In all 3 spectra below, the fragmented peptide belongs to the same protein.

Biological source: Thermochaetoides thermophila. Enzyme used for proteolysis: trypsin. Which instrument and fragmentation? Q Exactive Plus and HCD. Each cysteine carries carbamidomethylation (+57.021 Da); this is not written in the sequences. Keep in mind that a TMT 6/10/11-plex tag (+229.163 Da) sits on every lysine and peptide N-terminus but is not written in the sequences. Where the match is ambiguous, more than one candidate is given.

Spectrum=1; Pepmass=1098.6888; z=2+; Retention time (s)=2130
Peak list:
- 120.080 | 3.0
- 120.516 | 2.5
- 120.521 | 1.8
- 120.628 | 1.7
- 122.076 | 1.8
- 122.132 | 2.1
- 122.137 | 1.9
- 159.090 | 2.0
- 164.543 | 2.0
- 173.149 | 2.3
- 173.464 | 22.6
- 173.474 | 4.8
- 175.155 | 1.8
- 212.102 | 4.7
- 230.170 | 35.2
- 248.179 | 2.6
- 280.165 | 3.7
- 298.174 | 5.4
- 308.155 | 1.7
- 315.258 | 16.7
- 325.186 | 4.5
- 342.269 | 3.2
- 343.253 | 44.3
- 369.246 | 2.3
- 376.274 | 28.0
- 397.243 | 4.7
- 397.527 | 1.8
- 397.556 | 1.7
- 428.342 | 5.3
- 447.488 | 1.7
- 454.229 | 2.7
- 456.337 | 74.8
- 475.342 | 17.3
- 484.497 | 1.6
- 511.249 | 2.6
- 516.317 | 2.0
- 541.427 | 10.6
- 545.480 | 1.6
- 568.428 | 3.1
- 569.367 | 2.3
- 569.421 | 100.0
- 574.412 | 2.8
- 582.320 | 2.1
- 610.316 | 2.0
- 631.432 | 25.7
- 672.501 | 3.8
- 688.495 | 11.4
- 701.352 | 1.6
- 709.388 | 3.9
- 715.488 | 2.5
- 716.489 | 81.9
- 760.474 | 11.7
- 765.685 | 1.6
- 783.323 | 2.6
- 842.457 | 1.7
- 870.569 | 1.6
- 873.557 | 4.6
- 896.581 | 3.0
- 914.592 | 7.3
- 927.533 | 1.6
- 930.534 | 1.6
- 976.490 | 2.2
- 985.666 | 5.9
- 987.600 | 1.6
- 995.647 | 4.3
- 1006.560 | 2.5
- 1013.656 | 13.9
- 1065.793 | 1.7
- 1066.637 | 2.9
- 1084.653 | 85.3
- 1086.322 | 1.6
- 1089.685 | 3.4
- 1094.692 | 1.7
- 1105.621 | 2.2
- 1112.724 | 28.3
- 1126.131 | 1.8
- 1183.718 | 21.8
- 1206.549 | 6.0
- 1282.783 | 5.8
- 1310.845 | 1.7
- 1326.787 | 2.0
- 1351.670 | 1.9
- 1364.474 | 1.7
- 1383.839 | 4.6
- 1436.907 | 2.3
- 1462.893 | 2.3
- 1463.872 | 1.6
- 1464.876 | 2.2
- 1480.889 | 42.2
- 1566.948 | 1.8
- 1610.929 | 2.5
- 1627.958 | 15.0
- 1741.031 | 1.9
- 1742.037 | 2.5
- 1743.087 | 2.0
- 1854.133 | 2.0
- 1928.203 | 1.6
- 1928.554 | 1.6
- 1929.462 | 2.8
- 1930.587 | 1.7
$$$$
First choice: ILIFPTVVPNIEGVVK
Confidence: secure, 99%
Competing matches: none found
Peak labels: {"120.080": "imm F", "212.102": "internal PN", "230.170": "whole tag", "280.165": "internal PTV-H2O", "298.174": "internal PTV", "315.258": "a1", "325.186": "internal PNI", "343.253": "b1", "376.274": "y1", "397.243": "internal PTVV", "428.342": "a2", "454.229": "internal PNIE", "456.337": "b2", "475.342": "y2", "511.249": "internal PNIEG", "541.427": "a3", "569.421": "b3", "574.412": "y3", "610.316": "internal PNIEGV", "631.432": "y4", "688.495": "a4", "716.489": "b4", "760.474": "y5", "873.557": "y6", "896.581": "b6-H2O", "914.592": "b6", "985.666": "a7", "987.600": "y7", "995.647": "b7-H2O", "1013.656": "b7", "1066.637": "y8-H2O", "1084.653": "y8", "1089.685": "precursor-H2O²⁺", "1112.724": "b8", "1183.718": "y9", "1282.783": "y10", "1383.839": "y11", "1436.907": "b11", "1463.872": "y12-NH3", "1464.876": "y12-NH3 iso1", "1480.889": "y12", "1610.929": "y13-NH3", "1627.958": "y13", "1741.031": "y14", "1742.037": "y14 iso1", "1854.133": "y15"}

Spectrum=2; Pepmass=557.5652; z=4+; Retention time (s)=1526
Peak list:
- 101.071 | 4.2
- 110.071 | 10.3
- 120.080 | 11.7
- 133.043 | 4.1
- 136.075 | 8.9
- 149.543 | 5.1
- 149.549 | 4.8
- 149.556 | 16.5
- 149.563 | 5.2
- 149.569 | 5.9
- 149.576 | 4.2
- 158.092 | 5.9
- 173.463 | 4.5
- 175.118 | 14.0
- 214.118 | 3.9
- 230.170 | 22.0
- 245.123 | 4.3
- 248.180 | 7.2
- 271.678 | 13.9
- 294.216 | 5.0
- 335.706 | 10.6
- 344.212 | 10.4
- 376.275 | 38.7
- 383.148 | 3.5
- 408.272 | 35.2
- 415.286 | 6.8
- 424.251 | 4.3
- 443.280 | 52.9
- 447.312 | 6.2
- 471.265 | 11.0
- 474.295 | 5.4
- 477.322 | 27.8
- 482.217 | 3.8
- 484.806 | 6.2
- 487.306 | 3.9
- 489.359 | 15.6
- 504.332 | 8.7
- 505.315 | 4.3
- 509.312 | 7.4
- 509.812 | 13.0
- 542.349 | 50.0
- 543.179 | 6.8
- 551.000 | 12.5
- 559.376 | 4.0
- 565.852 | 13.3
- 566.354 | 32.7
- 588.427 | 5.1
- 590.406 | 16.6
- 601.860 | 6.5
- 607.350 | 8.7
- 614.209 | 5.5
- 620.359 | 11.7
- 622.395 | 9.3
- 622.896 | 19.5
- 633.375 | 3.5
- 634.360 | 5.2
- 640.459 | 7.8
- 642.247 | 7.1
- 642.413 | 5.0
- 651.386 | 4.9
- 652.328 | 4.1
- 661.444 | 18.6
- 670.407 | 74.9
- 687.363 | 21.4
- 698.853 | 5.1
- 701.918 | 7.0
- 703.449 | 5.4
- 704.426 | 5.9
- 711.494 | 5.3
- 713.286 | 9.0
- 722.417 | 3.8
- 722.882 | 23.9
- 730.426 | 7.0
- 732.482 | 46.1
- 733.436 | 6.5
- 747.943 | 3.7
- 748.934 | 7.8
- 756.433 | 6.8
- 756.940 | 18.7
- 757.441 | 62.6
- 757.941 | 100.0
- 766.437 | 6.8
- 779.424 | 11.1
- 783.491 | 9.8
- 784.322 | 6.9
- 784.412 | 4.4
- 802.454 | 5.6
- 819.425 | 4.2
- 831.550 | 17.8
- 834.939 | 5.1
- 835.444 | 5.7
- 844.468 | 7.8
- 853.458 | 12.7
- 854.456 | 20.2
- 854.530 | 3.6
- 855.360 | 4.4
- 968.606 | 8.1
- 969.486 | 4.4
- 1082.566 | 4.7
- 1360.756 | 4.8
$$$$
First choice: NVVQIACGGMHVAALTK
Confidence: secure, 99%
Competing matches: none found
Peak labels: {"101.071": "imm Q", "110.071": "imm H", "133.043": "imm C(cam)", "230.170": "whole tag", "344.212": "b1", "376.275": "y1", "383.148": "internal GGMH", "415.286": "a2", "443.280": "b2", "477.322": "y2", "484.806": "y7²⁺", "542.349": "b3", "590.406": "y3", "607.350": "y10²⁺", "642.413": "a4", "661.444": "y4", "670.407": "b4", "687.363": "y11²⁺", "698.853": "b11²⁺", "722.882": "y12²⁺", "732.482": "y5", "779.424": "y13²⁺", "783.491": "b5", "819.425": "b14²⁺", "831.550": "y6", "834.939": "y14-NH3²⁺", "835.444": "y14-NH3²⁺ iso1", "854.530": "b6", "968.606": "y7"}

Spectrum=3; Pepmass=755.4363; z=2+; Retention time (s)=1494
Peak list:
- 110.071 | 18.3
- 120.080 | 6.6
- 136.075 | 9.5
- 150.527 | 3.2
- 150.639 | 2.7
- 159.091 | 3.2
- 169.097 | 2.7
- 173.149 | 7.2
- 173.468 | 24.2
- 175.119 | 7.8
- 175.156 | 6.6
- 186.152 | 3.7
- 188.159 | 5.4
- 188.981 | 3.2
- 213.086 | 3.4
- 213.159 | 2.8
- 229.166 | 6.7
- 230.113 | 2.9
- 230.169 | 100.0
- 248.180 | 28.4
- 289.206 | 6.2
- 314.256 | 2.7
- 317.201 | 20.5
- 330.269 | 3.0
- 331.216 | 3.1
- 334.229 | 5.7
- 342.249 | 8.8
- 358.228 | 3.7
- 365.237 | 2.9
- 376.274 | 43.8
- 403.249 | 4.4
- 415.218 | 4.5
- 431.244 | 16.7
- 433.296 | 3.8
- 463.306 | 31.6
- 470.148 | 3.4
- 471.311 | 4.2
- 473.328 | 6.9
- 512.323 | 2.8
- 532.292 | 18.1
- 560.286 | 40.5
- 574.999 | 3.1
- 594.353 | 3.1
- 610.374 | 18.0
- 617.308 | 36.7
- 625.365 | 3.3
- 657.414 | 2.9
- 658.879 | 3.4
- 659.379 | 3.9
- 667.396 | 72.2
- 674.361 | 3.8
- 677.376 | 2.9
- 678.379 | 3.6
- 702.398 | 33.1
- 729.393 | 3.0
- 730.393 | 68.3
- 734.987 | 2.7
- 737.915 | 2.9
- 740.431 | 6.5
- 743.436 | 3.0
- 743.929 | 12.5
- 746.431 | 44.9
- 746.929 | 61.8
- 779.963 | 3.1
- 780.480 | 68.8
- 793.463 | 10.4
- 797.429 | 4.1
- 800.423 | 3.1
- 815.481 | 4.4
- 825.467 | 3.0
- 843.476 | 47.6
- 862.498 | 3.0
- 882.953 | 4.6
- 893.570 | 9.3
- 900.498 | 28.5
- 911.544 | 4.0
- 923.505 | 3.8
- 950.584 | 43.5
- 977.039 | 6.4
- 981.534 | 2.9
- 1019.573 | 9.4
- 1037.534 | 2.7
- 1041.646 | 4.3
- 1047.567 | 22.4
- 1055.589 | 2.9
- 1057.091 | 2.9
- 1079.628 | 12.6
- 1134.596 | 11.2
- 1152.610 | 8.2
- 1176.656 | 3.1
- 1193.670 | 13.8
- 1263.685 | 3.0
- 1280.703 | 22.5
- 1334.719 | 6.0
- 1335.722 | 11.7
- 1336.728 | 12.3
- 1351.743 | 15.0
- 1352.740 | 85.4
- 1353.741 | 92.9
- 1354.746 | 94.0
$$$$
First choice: SNEGILGFSK
Confidence: secure, 99%
Competing matches: none found
Peak labels: {"120.080": "imm F", "230.169": "whole tag", "289.206": "a1", "317.201": "b1", "376.274": "y1", "403.249": "a2", "431.244": "b2", "463.306": "y2", "532.292": "a3", "560.286": "b3", "610.374": "y3", "617.308": "b4", "667.396": "y4", "702.398": "a5", "730.393": "b5", "746.431": "precursor-H2O²⁺", "746.929": "precursor-NH3²⁺", "780.480": "y5", "815.481": "a6", "825.467": "b6-H2O", "843.476": "b6", "893.570": "y6", "900.498": "b7", "950.584": "y7", "1019.573": "a8", "1047.567": "b8", "1079.628": "y8", "1134.596": "b9", "1193.670": "y9"}

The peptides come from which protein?
Putative regulator of chromosome condensation protein (CTHT_0044600, G0S954, Chaetomium thermophilum).

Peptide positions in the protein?
NVVQIACGGMHVAALTK (233-249), SNEGILGFSK (340-349), ILIFPTVVPNIEGVVK (533-548).

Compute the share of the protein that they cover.
Sequence coverage: 43/623 residues, 7%.